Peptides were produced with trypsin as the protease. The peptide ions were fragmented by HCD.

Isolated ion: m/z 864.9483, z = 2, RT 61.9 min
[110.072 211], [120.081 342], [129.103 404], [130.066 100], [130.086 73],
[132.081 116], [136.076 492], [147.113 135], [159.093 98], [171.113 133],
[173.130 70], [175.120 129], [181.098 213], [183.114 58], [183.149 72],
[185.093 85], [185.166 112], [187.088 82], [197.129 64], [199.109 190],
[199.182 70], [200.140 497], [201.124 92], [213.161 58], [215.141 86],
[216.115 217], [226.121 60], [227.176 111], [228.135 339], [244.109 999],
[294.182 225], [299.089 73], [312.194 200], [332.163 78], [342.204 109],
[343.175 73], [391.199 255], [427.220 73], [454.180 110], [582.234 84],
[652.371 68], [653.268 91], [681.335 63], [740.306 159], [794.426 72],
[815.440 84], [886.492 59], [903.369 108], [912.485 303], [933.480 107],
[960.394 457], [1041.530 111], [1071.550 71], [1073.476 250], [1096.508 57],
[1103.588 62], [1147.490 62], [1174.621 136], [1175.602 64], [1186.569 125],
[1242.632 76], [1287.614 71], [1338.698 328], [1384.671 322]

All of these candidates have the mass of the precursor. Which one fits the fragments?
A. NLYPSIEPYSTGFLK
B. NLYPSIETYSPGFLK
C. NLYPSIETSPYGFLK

Final answer: A, NLYPSIEPYSTGFLK.

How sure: 0.98
What each peak is:
200.140 a2
136.076 immonium Y
129.103 y1-H2O
120.081 immonium F
228.135 b2
1338.698 y12
912.485 y8
391.199 b3
147.113 y1
1041.530 y9
815.440 y7
427.220 internal PSIE
130.086 y1-NH3
652.371 y6